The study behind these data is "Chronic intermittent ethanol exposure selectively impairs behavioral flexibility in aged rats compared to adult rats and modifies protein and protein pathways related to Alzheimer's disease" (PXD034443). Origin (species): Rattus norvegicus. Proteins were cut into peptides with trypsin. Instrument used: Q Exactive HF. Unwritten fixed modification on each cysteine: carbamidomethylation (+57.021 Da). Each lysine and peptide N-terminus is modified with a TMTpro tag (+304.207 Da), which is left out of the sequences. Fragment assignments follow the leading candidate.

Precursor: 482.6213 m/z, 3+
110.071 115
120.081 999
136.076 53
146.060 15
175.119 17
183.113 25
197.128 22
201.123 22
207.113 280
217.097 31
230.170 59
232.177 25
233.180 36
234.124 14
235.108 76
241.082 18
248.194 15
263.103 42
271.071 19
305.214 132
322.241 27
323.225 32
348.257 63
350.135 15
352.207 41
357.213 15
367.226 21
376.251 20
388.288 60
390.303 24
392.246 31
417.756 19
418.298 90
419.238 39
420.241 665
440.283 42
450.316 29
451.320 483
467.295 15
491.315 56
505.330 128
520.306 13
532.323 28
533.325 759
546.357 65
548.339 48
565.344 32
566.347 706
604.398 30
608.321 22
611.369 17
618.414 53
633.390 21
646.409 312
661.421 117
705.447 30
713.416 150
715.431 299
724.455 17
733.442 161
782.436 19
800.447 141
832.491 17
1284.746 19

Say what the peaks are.
120.081 -> imm(F); 183.113 -> int(LS-H2O); 201.123 -> int(LS); 207.113 -> int(SF-CO); 217.097 -> int(SF-H2O); 235.108 -> int(SF); 263.103 -> int(FD); 305.214 -> whole tag; 350.135 -> int(SFD); 357.213 -> y3++; 392.246 -> a1; 420.241 -> b1; 451.320 -> y1; 505.330 -> a2; 533.325 -> b2; 548.339 -> y2-H2O; 566.347 -> y2; 618.414 -> a3; 646.409 -> b3; 705.447 -> a4; 713.416 -> y3; 715.431 -> b4-H2O; 733.442 -> b4; 782.436 -> y4-H2O; 800.447 -> y4

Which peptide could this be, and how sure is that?
DILSFDK, probability 99%